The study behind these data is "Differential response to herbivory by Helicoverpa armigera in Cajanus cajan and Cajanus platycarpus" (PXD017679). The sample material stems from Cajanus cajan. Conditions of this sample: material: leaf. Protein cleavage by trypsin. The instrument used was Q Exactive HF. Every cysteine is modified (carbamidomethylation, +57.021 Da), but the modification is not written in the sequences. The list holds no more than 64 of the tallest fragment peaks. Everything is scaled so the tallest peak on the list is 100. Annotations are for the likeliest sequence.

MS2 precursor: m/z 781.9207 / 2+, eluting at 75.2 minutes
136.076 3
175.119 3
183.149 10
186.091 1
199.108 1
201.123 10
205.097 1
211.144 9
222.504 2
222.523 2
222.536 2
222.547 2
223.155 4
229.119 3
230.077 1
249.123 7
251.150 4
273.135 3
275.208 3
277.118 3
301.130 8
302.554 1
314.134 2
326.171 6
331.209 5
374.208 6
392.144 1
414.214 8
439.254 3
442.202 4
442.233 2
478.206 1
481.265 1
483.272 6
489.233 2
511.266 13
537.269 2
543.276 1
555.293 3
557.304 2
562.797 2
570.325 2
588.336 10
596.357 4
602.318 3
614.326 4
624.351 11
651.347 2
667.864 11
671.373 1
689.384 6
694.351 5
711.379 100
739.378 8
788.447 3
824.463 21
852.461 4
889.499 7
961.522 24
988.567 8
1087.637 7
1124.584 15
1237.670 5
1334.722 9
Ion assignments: y1 = 175.119, y3 = 331.209, y5 = 557.304, y6 = 614.326, y7 = 711.379, y8 = 824.463, y9 = 961.522, y9(2+) = 481.265, y10 = 1124.584, y10(2+) = 562.797, y11 = 1237.670, y12 = 1334.722, y12(2+) = 667.864, b2 = 229.119, b3 = 326.171, b4 = 439.254, b5 = 602.318, b6 = 739.378, b7 = 852.461, y7-NH3 = 694.351, a2 = 201.123, int IP-CO = 183.149, int IP = 211.144, int HI-CO = 223.155, int HI = 251.150, int YH-CO = 273.135, int YH = 301.130, int PIY = 374.208, int IYH = 414.214, int PIYH = 511.266, int PGPEGV = 537.269, int PIYHI = 624.351, Imm-Y = 136.076
Rank 1: DIPIYHIPGPEGVR 0.99
Calculated mass: 1561.8253 Da
Matched intensity: 77%
Bond coverage: 10 of 13
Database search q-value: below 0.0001
Observed mass: 1561.827 Da
Order not fixed by the main ion series: D1-I2, P10-E11, G12-V13